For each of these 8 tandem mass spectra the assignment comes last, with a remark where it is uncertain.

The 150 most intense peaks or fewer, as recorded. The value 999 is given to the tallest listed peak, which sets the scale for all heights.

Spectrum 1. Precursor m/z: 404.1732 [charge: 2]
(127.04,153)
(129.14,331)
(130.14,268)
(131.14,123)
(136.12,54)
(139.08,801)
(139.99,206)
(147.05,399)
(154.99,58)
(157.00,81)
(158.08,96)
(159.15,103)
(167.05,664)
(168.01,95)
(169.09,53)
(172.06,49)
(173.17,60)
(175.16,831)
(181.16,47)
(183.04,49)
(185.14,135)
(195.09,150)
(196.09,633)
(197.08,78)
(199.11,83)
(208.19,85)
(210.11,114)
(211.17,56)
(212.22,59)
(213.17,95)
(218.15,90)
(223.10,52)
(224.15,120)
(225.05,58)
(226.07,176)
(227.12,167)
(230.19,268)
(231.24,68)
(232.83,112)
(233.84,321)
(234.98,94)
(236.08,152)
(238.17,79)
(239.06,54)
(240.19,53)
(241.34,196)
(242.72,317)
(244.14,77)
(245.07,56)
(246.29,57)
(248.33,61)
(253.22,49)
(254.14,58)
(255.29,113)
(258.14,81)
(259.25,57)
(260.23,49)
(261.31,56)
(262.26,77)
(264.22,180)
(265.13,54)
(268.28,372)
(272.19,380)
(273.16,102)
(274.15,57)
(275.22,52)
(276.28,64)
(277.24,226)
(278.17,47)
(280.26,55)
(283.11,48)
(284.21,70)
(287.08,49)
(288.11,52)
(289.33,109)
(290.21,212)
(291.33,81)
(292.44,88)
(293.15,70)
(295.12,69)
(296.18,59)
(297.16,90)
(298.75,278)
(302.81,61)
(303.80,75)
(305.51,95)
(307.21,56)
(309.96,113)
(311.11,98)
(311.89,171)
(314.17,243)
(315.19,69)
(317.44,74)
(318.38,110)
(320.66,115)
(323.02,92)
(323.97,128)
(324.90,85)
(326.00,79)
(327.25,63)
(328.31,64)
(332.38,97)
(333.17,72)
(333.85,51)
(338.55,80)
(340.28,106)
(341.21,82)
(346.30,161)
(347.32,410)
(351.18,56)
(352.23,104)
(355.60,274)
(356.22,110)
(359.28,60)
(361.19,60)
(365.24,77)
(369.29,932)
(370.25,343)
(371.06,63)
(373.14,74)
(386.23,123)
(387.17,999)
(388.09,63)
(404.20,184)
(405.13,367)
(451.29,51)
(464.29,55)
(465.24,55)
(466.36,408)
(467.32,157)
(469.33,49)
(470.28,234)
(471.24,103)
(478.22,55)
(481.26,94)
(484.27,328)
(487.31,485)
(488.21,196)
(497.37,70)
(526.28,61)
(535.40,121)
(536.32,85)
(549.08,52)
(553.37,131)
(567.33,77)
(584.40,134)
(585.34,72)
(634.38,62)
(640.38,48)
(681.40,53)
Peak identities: 175.16 y1+ +R, 272.19 y2+ +P, 369.29 y3+ +P, 466.36 y4+ +P, 233.84 y4++, 553.37 y5+ +S, 244.14 b3-H3PO4+, 314.17 a3+, 467.32 y4+ 13C
Proposed sequence: SS(ph)SPPPR (prob. 50%) or S(ph)SSPPPR (prob. 40%) or SSS(ph)PPPR (prob. 5%)
Neutral mass: 806.332 Da

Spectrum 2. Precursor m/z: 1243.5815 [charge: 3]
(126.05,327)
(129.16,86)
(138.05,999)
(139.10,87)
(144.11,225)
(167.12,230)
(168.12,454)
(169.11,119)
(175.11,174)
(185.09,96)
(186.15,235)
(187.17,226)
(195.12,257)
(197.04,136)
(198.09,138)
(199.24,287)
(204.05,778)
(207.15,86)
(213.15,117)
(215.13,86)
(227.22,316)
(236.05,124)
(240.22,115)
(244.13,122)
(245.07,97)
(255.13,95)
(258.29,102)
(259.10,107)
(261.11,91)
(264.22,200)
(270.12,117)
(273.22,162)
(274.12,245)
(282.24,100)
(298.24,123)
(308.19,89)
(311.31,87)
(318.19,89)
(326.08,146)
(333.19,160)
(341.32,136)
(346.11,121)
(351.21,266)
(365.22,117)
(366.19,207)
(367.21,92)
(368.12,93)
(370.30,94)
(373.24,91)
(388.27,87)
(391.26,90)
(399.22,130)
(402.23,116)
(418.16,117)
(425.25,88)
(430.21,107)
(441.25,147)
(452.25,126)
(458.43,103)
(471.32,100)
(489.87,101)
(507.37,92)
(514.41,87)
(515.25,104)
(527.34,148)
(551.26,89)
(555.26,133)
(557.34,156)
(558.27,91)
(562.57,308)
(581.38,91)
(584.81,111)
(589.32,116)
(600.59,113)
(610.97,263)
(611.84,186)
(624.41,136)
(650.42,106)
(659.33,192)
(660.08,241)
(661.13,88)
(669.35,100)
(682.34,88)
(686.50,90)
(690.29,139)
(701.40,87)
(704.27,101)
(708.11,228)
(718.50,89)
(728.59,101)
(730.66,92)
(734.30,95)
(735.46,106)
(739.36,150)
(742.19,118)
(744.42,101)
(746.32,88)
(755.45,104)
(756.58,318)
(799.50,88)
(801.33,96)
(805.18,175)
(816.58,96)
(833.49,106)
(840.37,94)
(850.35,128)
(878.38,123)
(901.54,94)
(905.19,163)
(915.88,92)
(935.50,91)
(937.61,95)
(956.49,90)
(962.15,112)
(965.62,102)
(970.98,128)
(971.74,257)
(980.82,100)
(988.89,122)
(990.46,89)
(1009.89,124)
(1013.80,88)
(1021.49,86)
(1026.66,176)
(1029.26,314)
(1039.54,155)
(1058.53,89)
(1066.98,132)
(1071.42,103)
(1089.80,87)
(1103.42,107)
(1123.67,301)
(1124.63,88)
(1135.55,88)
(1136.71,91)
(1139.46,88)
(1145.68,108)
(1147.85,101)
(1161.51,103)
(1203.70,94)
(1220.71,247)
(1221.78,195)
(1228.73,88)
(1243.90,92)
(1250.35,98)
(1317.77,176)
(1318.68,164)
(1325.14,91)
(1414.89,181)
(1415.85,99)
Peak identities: none
Proposed sequence: unidentified
Neutral mass: 3727.723 Da

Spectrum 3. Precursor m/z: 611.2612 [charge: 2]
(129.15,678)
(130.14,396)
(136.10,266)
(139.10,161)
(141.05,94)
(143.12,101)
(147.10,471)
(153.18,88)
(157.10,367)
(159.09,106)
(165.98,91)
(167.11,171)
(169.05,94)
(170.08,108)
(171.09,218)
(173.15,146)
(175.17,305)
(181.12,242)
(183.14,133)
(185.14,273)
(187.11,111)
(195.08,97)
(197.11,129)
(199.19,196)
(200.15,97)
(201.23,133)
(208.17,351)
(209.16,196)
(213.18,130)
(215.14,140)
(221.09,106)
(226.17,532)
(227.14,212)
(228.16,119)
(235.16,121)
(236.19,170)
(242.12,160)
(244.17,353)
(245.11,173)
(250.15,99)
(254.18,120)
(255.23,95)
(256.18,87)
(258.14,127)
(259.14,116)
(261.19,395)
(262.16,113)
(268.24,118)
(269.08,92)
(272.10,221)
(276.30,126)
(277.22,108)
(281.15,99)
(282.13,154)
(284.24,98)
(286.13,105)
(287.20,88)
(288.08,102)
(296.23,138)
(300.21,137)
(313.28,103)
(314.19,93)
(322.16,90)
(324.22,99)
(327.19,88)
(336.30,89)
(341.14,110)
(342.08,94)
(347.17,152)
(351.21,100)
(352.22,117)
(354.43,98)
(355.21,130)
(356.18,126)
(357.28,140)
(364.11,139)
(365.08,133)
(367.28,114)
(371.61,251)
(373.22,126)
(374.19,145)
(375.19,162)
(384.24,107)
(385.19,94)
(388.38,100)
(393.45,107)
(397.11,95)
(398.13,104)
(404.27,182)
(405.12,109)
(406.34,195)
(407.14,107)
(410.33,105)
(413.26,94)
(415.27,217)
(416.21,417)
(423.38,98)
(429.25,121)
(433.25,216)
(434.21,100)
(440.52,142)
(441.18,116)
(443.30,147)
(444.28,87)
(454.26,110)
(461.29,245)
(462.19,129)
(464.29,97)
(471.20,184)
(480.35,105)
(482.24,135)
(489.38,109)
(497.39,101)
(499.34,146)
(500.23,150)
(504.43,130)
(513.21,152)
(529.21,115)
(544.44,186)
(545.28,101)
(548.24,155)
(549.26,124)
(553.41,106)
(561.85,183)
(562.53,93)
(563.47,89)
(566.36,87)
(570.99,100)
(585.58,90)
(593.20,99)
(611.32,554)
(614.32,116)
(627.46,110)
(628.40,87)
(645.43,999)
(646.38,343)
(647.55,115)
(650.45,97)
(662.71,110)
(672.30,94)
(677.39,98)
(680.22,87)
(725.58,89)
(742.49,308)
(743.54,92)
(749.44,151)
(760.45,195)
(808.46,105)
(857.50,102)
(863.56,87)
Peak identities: none
Proposed sequence: unidentified
Neutral mass: 1220.508 Da

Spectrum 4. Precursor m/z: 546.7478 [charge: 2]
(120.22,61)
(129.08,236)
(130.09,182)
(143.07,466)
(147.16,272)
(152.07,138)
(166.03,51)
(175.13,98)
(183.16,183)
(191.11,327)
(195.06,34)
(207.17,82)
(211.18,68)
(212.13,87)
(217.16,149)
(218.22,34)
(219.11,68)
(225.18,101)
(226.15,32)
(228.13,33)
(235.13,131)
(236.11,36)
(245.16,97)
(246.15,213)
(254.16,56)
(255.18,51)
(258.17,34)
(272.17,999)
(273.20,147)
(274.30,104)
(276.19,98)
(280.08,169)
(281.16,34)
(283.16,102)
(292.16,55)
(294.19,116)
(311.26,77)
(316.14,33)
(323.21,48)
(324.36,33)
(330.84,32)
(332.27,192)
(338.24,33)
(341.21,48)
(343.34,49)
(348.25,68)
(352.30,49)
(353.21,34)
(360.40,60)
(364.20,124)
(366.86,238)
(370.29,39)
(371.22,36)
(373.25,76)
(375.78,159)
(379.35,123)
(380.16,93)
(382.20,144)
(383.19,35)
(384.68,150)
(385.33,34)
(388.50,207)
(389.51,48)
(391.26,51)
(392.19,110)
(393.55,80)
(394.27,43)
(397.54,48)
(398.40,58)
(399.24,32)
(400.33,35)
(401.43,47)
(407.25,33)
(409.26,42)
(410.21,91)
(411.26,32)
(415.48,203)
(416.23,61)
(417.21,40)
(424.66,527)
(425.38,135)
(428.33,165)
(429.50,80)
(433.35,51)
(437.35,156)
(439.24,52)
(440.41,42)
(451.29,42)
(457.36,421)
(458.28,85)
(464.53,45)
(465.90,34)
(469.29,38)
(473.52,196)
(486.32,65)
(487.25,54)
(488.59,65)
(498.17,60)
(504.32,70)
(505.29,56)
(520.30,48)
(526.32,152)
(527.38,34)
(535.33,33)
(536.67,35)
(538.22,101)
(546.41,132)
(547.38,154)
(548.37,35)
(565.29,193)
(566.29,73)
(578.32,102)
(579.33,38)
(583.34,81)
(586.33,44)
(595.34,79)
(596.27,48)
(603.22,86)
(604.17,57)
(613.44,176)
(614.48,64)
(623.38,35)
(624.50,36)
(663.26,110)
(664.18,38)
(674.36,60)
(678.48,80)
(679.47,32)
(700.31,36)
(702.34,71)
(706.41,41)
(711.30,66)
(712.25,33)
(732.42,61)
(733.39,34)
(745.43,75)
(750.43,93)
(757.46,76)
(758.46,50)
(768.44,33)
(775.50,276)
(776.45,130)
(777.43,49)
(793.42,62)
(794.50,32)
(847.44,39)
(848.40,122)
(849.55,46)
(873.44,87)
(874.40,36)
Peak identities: 147.16 y1+ +K, 246.15 y2+ +V, 360.40 y3+ +N, 457.36 y4+ +P, 711.30 y6+ +SS(ph), 245.16 b2+ +FP, 382.20 b3+ +H, 469.29 b4+ +S, 129.08 y1-H2O+, 526.32 y5-H3PO4+, 613.44 y6-H3PO4+, 750.43 y7-H3PO4+, 364.20 b3-H2O+, 451.29 b4-H2O+, 217.16 a2+, 848.40 y7+ or b8-H3PO4+, 383.19 b3+ 13C, 458.28 y4+ 13C, 527.38 y5-H3PO4+ 13C, 614.48 y6-H3PO4+ 13C, 712.25 y6+ 13C
Proposed sequence: FPHSS(ph)PNVK (prob. 85%) or FPHS(ph)SPNVK (prob. 15%)
PTMs: phosphorylation on S5
Error: +0.9 ppm
Matched intensity: 18%
Source protein: Diacylglycerol kinase beta (Dgkb, Q6NS52)
Organism: Mus musculus
Neutral mass: 1091.481 Da
Residues the ladder does not order: F1-P2

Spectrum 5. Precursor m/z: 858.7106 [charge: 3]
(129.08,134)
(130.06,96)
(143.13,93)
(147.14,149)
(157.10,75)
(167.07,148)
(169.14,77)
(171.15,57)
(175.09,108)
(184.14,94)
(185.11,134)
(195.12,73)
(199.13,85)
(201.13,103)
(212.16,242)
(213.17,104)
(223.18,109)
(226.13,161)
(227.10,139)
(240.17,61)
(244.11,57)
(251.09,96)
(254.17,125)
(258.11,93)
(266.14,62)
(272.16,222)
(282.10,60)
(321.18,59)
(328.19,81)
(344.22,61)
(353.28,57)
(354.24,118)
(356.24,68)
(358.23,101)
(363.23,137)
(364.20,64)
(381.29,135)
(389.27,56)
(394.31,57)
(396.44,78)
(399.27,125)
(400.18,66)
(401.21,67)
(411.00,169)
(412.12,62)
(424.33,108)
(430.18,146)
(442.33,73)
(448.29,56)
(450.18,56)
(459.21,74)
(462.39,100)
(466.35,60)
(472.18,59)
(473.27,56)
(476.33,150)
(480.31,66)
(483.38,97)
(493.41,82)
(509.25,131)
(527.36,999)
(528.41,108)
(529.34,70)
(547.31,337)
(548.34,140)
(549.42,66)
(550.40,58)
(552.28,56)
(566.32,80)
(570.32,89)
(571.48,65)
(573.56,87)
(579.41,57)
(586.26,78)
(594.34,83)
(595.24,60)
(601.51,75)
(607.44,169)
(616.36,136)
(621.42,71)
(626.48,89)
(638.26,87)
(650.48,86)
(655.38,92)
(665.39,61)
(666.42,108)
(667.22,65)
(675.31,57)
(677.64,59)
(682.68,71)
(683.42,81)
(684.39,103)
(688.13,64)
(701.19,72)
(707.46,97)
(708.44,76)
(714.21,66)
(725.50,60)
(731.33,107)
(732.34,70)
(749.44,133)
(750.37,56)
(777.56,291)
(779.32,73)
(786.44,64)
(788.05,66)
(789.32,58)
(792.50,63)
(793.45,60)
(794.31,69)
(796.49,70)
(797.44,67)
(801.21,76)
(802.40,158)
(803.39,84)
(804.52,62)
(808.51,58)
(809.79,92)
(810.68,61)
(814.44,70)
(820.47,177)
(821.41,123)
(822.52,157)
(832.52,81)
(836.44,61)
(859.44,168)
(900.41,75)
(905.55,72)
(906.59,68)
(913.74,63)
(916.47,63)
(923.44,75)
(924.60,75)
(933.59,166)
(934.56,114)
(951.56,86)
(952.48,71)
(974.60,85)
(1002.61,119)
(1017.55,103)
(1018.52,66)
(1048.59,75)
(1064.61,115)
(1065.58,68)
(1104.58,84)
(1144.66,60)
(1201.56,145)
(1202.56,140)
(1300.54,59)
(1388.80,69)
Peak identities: 147.14 y1+ +K, 363.23 y3+ +SE, 450.18 y4+ +S, 547.31 y5+ +P, 714.21 y6+ +S(ph), 900.41 y8+ +AD, 650.48 y12++, 707.46 y13++ +N, 358.23 b3+ +MPE, 459.21 b4+ +T, 701.19 b6+ +NQ, 814.44 b7+ +L, 951.56 b8+ +H, 476.33 b8++, 1064.61 b9+ +L, 638.26 b11++ +PN, 129.08 y1-H2O+, 258.11 y2-H2O+, 616.36 y6-H3PO4+, 731.33 y7-H3PO4+, 802.40 y8-H3PO4+, 1017.55 y10-H3PO4+, 1104.58 y11-H3PO4+, 1201.56 y12-H3PO4+, 684.39 b6-NH3+, 201.13 a2+, 548.34 y5+ 13C, 803.39 y8-H3PO4+ 13C, 1018.52 y10-H3PO4+ 13C, 1065.58 b9+ 13C
Proposed sequence: MPETNQLHLPNPSSQADS(ph)PSSEK (prob. 65%) or MPETNQLHLPNPSS(ph)QADSPSSEK (prob. 25%)
Source protein: LIM and calponin homology domains-containing protein 1 (Limch1, Q3UH68)
Organism: Mus musculus
Neutral mass: 2573.110 Da

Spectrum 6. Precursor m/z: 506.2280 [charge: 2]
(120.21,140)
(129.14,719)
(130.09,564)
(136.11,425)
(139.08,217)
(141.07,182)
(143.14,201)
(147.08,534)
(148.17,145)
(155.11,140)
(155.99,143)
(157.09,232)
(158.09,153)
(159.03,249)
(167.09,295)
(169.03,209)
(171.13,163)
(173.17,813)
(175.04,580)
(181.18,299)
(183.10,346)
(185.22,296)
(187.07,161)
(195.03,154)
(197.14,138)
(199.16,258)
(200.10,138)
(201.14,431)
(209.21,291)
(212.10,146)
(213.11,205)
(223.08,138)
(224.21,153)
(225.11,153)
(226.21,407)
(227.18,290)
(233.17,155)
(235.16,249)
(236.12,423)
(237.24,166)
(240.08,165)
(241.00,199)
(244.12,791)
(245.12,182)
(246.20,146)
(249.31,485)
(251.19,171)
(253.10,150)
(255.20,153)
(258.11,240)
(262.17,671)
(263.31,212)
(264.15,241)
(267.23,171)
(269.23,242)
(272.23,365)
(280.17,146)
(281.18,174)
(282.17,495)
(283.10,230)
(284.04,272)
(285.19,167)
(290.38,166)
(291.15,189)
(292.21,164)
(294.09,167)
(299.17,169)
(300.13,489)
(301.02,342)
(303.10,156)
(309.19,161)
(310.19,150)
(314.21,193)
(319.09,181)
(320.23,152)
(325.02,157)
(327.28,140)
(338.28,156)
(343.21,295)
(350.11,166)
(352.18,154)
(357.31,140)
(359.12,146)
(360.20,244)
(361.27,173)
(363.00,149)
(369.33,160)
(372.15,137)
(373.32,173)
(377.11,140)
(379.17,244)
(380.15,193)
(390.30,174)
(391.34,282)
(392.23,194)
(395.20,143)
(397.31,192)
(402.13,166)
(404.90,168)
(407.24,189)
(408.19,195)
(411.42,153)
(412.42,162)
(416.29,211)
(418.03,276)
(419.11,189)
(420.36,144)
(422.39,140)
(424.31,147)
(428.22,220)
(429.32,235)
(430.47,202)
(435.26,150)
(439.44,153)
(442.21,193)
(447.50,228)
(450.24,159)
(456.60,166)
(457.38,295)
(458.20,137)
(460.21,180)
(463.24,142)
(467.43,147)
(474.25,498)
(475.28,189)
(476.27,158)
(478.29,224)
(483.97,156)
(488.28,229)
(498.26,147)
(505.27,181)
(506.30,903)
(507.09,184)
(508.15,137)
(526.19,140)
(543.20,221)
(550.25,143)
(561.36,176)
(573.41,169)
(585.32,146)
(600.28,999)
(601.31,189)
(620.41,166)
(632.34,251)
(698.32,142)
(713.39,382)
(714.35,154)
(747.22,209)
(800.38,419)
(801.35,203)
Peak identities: 175.04 y1+ +R, 262.17 y2+ +S, 377.11 y3+ +D, 474.25 y4+ +P, 698.32 y6+ +GS(ph), 201.14 b2+ +LS, 314.21 b3+ +L, 543.20 y5-H3PO4+, 272.23 y5-H3PO4++, 600.28 y6-H3PO4+, 713.39 y7-H3PO4+, 800.38 y8-H3PO4+, 183.10 b2-H2O+, 173.17 a2+, 475.28 y4+ 13C, 601.31 y6-H3PO4+ 13C, 714.35 y7-H3PO4+ 13C, 801.35 y8-H3PO4+ 13C
Proposed sequence: LSLGS(ph)PDSR (prob. 98%)
PTMs: phosphorylation on S5
Error: -1.9 ppm
Matched intensity: 19%
Source protein: Probable G-protein coupled receptor 162 (Gpr162, Q3UN16)
Organism: Mus musculus
Neutral mass: 1010.441 Da
Residues the ladder does not order: L1-S2, G4-S5

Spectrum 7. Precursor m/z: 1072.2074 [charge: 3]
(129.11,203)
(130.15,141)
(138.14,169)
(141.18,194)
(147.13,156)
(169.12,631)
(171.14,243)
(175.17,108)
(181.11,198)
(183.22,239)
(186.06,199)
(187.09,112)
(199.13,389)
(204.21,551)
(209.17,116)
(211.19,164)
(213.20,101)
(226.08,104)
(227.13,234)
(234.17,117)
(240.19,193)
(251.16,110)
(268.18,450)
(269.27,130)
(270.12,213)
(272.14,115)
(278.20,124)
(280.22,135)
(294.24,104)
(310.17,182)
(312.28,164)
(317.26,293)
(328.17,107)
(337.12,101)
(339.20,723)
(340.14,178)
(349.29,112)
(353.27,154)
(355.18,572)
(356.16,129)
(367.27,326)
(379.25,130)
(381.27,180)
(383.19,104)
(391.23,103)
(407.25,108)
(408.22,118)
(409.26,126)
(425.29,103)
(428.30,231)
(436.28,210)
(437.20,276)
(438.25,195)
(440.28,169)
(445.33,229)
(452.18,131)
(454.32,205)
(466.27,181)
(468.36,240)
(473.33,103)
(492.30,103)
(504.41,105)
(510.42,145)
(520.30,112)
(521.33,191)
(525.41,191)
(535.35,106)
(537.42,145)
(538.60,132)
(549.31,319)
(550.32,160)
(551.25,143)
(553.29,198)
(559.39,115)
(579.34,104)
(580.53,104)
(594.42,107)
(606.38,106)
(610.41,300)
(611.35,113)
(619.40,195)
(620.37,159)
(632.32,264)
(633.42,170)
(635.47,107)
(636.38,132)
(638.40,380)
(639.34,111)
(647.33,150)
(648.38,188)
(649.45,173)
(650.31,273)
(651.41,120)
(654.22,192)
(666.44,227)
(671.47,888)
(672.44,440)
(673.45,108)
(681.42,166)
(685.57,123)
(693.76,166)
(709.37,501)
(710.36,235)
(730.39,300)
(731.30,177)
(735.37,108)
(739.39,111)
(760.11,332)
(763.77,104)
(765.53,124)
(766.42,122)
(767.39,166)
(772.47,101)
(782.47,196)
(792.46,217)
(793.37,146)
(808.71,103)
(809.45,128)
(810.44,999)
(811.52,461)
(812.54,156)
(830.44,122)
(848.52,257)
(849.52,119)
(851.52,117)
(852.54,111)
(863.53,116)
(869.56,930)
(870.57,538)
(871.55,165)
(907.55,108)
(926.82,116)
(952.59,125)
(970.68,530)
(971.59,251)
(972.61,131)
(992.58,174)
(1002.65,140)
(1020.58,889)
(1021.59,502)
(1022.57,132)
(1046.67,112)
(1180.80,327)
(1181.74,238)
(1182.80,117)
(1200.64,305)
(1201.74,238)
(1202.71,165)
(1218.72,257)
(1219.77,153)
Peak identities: 147.13 y1+ +K, 204.21 y2+ +G, 317.26 y3+ +I, 445.33 y4+ +Q, 671.47 y6+ +PE, 772.47 y7+ +T, 869.56 y8+ +P, 970.68 y9+ +T, 1180.80 y11+ +PI, 638.40 b6+, 709.37 b7+ +A, 810.44 b8+ +T, 907.55 b9+ +P, 1020.58 b10+ +L, 1218.72 b12+ +PT, 848.52 b17++, 428.30 y4-NH3+, 851.52 y8-H2O+, 952.59 y9-H2O+, 760.11 y15-H3PO4++, 268.18 b3-H2O+, 792.46 b8-H2O+, 1200.64 b12-H2O+, 355.18 b7++ or b4-H2O+, 639.34 b6+ 13C, 672.44 y6+ 13C, 710.36 b7+ 13C, 811.52 b8+ 13C, 870.57 y8+ 13C, 971.59 y9+ 13C, 1021.59 b10+ 13C, 1181.74 y11+ 13C, 1201.74 b12-H2O+ 13C, 1219.77 b12+ 13C
Proposed sequence: GDLSQHATPLPTPAVLPGDS(ph)PITPTPEQIGK (prob. 90%) or GDLSQHATPLPTPAVLPGDSPIT(ph)PTPEQIGK (prob. 5%)
PTMs: phosphorylation on S20
Error: +1.4 ppm
Matched intensity: 40%
Source protein: Target of Myb1 membrane trafficking protein (Tom1, O88746)
Organism: Mus musculus
Neutral mass: 3213.600 Da
Residues the ladder does not order: G1-H6, P11-T12, P13-P17, G18-S20, P21-I22, P26-E27

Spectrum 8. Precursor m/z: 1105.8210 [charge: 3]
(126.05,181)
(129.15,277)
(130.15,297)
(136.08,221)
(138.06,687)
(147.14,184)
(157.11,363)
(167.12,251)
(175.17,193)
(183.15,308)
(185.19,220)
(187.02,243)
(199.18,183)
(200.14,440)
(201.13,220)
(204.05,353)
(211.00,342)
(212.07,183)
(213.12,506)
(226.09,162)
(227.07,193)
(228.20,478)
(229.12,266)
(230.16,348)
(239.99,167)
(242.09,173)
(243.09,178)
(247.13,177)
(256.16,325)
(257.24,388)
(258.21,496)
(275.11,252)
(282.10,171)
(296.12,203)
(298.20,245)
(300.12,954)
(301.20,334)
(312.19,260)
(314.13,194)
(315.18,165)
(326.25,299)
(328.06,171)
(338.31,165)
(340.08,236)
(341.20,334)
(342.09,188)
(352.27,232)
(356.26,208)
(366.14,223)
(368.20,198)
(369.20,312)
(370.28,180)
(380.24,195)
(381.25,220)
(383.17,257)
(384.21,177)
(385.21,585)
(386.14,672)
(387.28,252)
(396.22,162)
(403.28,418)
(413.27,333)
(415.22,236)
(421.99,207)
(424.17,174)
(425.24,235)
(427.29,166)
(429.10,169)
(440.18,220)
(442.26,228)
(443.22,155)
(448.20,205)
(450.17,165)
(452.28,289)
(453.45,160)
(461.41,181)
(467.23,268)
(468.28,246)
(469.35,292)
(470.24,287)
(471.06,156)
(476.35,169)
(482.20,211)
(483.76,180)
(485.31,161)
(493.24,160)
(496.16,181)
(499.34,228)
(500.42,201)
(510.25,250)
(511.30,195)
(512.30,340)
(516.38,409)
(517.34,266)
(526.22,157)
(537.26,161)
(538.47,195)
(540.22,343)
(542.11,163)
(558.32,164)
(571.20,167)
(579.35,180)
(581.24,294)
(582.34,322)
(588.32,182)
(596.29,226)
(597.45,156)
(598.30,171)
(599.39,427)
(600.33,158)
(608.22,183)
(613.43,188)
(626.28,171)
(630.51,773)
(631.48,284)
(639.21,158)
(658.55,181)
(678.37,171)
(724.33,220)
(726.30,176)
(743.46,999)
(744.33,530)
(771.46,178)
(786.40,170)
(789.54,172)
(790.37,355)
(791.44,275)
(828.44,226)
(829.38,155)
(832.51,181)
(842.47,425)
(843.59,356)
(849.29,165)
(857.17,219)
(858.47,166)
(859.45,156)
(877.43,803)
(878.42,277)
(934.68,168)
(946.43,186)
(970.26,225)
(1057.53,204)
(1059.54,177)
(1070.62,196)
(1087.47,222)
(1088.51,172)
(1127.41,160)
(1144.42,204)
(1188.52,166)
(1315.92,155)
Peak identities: none
Proposed sequence: no reliable match
Neutral mass: 3314.441 Da

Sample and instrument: Sample origin: Mus musculus. The instrument in this experiment was Orbitrap Fusion Lumos. Low-resolution MS/MS; allow 0.5 m/z on fragment masses.